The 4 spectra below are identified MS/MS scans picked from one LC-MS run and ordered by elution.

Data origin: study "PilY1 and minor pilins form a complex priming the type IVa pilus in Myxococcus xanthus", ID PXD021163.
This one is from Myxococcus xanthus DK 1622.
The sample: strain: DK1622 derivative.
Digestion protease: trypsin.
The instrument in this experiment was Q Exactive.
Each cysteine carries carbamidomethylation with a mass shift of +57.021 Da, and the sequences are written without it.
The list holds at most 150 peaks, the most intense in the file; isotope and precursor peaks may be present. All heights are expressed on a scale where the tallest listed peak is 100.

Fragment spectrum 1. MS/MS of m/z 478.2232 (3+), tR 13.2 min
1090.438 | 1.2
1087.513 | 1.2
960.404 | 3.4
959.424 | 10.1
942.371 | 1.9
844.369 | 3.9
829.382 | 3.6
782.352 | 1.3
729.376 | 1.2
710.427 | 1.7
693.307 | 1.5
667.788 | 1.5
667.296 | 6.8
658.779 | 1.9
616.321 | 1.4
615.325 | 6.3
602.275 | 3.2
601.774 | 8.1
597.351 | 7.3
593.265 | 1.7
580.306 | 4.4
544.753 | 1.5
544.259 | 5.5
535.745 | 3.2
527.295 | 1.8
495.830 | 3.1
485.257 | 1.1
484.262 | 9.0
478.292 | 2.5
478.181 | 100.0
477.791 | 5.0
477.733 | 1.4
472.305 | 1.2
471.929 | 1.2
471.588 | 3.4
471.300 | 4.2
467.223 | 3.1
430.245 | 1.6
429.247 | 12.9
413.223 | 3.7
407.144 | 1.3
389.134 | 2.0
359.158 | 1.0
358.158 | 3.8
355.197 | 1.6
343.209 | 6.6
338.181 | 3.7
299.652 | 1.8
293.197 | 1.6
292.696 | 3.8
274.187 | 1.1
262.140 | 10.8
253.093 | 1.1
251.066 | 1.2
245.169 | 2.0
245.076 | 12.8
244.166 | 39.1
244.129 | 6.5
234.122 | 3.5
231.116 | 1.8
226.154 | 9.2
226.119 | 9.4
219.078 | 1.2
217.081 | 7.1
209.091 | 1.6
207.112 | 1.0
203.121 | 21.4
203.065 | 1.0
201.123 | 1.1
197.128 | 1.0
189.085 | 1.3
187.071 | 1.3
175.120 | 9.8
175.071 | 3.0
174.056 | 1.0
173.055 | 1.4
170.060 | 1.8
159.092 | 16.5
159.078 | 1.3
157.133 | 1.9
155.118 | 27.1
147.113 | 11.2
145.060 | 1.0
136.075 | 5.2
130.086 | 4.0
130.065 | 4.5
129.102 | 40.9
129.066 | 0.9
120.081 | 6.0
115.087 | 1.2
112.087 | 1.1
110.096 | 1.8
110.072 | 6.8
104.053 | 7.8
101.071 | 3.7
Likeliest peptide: VMDKDDNWGQPK, 99%
Intensity explained: 40%
Bond coverage: 9 of 11
Precursor neutral mass: 1431.648 Da
Annotation: imm. Q (101.071), imm. M (104.053), y1-H2O (129.102), y1-NH3 (130.086), y1 (147.113), imm. W (159.092), a2 (203.121), y2-H2O (226.154), b2 (231.116), y2 (244.166), y2 isotope (245.169), y5-NH3 2+ (299.652), y3-NH3 (355.197), int. DKD (359.158), y4 (429.247), y9-NH3 2+ (535.745), y9 2+ (544.259), y10-NH3 2+ (593.265), y10 2+ (601.774), y10 2+ isotope (602.275), y5 (615.325), y11-NH3 2+ (658.779), y11 2+ (667.296), y6 (729.376), y8 (959.424), y9 (1087.513)

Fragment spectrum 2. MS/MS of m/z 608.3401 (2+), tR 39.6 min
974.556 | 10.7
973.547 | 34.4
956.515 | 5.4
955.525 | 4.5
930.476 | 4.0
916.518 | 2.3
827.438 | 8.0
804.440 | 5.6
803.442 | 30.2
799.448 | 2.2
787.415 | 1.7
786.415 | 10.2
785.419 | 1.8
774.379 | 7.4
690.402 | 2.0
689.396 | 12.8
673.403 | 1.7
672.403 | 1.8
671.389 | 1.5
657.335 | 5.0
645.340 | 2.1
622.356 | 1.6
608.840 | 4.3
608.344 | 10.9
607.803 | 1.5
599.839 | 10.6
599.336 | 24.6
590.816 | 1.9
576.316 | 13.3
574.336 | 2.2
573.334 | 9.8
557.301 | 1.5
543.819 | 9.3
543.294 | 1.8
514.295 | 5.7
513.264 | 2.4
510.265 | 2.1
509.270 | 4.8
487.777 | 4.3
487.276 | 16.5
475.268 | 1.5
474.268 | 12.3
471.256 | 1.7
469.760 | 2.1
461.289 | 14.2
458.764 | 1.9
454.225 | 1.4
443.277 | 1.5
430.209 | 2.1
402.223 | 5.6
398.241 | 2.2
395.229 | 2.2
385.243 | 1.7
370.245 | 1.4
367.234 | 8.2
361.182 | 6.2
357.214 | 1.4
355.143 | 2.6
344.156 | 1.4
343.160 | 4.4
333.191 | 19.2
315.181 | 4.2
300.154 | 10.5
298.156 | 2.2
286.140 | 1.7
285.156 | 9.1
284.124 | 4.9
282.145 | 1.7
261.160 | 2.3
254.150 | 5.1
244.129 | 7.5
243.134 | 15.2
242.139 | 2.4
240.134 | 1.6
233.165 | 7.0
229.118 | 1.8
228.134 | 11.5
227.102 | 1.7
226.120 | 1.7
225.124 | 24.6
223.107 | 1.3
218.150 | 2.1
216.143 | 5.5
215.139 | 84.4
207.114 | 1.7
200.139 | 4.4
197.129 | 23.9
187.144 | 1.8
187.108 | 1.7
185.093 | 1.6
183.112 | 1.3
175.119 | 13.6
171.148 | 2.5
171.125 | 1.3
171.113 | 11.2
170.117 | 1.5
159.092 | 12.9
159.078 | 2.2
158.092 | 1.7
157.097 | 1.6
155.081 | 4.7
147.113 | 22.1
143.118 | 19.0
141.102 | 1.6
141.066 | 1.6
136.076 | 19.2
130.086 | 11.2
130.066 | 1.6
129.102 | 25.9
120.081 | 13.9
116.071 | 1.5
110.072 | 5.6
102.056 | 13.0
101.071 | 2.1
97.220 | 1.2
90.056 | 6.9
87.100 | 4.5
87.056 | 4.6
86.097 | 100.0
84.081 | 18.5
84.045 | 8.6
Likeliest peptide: ELGLNLDKWK, 99%
Intensity explained: 74%
Bond coverage: 9 of 9
Precursor neutral mass: 1214.666 Da
Annotation: imm. E-H2O (84.045), imm. K-NH3 (84.081), imm. L/I (86.097), imm. N (87.056), imm. L/I isotope (87.100), a1 (102.056), y1-H2O (129.102), y1-NH3 (130.086), int. LG-CO (143.118), y1 (147.113), imm. W (159.092), int. LG (171.113), int. LN-CO (200.139), a2 (215.139), a2 isotope (216.143), b2-H2O (225.124), int. LN (228.134), int. LD (229.118), b2 (243.134), int. DK (244.129), b3-H2O (282.145), int. GLN (285.156), b3 (300.154), y2-H2O (315.181), y2 (333.191), int. LDK (357.214), b4-H2O (395.229), int. LGLN (398.241), y6 2+ (402.223), int. DKW (430.209), y3-H2O (443.277), y7 2+ (458.764), y3 (461.289), int. NLDK (471.256), y8 2+ (487.276), y8 2+ isotope (487.777), b5-H2O (509.270), int. LDKW (543.294), y9 2+ (543.819), y4 (576.316), parent-H2O 2+ (599.336), parent-H2O 2+ isotope (599.839), parent 2+ (608.344), parent 2+ isotope (608.840), b6-H2O (622.356), y5-H2O (671.389), y5 (689.396), y5 isotope (690.402), y6-NH3 (786.415), y6-NH3 isotope (787.415), y6 (803.442), y6 isotope (804.440), y7 (916.518), y8-H2O (955.525), y8-NH3 (956.515), y8 (973.547), y8 isotope (974.556)
Further peaks fit a co-eluting peptide: GDLGVEMPLER, 2+, precursor 608.31. Ions: y1 (175.119), b3 (286.140), b4 (343.160), y4 (514.295), y5 (645.340), y6 (774.379), y8 (930.476)

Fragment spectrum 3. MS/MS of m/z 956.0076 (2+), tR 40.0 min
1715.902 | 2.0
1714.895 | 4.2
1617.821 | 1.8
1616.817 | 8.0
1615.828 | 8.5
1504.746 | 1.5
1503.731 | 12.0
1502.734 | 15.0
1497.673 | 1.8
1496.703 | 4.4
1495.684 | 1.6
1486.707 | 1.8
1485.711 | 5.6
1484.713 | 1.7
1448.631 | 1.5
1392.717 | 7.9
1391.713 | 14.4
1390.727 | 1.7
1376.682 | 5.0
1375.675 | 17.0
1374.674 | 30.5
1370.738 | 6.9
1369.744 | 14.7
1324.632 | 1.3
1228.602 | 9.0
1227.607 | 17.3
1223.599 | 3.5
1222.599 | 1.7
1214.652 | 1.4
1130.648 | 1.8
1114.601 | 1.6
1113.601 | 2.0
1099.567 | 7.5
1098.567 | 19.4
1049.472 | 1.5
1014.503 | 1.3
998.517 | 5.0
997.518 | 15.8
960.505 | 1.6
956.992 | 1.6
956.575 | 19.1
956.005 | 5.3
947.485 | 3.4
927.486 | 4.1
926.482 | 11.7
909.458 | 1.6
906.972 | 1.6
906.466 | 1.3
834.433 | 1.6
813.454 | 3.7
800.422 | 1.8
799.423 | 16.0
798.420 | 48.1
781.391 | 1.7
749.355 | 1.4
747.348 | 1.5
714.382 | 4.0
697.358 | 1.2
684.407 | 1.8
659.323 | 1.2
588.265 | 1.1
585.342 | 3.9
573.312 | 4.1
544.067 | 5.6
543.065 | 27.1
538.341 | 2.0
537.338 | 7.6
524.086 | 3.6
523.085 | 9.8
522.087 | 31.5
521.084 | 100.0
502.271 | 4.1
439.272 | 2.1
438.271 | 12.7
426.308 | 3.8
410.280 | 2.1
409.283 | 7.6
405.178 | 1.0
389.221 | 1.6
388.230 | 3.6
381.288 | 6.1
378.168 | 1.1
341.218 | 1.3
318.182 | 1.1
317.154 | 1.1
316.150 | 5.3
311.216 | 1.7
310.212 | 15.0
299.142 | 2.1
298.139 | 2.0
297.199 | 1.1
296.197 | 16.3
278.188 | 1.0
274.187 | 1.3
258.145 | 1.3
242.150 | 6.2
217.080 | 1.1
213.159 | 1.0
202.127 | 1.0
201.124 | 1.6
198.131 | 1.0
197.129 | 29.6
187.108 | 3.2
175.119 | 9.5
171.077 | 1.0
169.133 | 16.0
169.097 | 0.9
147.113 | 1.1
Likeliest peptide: VPVLQFETAQPQANNVR, 99%
Intensity explained: 59%
Bond coverage: 15 of 16
Precursor neutral mass: 1910.001 Da
Annotation: a2 (169.133), y1 (175.119), b2 (197.129), b2 isotope (198.131), int. VL (213.159), int. LQ (242.150), y2 (274.187), b3-H2O (278.188), b3 (296.197), b3 isotope (297.199), int. PVL (310.212), int. PVL isotope (311.216), int. VLQ (341.218), int. FET (378.168), a4 (381.288), y3 (388.230), int. LQF (389.221), int. QFE (405.178), b4 (409.283), int. PVLQ (438.271), int. PVLQ isotope (439.272), y4 (502.271), b5 (537.338), b5 isotope (538.341), y5 (573.312), int. PVLQF (585.342), b6 (684.407), int. PVLQFE (714.382), y7-NH3 (781.391), y7 (798.420), y7 isotope (799.423), y7 2nd isotope (800.422), b7 (813.454), y16 2+ (906.466), y16 2+ isotope (906.972), y8-NH3 (909.458), y8 (926.482), y8 isotope (927.486), parent-NH3 2+ (947.485), parent 2+ (956.005), y9 (997.518), y9 isotope (998.517), y10 (1098.567), y10 isotope (1099.567), b10 (1113.601), b10 isotope (1114.601), y11 (1227.607), y11 isotope (1228.602), y12 (1374.674), y12 isotope (1375.675), y12 2nd isotope (1376.682), y13-H2O (1484.713), y13-NH3 (1485.711), y13-NH3 isotope (1486.707), y13 (1502.734), y13 isotope (1503.731), y13 2nd isotope (1504.746), y14 (1615.828), y15 (1714.895), y15 isotope (1715.902)

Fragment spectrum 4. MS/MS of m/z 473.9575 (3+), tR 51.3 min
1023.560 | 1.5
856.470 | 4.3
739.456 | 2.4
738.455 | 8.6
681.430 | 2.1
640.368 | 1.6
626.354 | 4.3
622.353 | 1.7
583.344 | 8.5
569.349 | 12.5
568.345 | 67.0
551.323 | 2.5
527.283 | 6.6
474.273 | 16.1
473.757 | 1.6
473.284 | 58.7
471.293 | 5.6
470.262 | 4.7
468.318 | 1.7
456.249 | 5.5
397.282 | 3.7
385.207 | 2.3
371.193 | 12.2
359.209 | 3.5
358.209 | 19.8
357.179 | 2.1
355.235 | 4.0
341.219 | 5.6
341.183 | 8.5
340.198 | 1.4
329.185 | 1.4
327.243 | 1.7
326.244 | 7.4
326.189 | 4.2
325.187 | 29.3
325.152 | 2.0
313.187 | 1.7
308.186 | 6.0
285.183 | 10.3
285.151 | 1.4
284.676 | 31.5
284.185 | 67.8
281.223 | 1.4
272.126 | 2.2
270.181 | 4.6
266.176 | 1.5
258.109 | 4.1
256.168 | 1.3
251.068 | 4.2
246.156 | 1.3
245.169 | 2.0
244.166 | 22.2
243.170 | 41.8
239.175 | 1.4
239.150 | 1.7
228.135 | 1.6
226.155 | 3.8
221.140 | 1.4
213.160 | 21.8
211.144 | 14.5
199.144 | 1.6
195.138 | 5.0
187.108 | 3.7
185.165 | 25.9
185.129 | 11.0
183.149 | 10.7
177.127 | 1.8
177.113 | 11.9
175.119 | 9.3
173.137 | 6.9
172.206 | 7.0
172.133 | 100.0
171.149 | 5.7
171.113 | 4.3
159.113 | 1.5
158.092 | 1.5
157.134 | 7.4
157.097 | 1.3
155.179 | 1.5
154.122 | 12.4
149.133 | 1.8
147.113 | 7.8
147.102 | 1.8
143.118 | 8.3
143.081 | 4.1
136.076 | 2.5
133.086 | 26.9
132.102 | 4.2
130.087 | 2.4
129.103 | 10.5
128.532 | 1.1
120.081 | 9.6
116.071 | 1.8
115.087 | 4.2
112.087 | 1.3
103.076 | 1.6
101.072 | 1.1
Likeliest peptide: IVIAADVGLPINPK, 99%
Intensity explained: 39%
Bond coverage: 12 of 13
Precursor neutral mass: 1418.851 Da
Annotation: y1-H2O (129.103), y1-NH3 (130.087), y1 (147.113), a2 (185.165), b2 (213.160), y2-H2O (226.155), y2 (244.166), y2 isotope (245.169), int. IAA (256.168), int. AAD (258.109), int. VGL (270.181), int. DVG (272.126), y5 2+ (284.676), int. PIN (325.187), int. PIN isotope (326.189), b3 (326.244), y3-H2O (340.198), y3-NH3 (341.183), y6 2+ (341.219), int. VIAA (355.235), int. AADV (357.179), y3 (358.209), y3 isotope (359.209), int. IAAD (371.193), int. DVGL (385.207), b4 (397.282), b5 (468.318), y4 (471.293), y5-NH3 (551.323), y5 (568.345), y5 isotope (569.349), b6 (583.344), y6 (681.430), y7 (738.455), y7 isotope (739.456)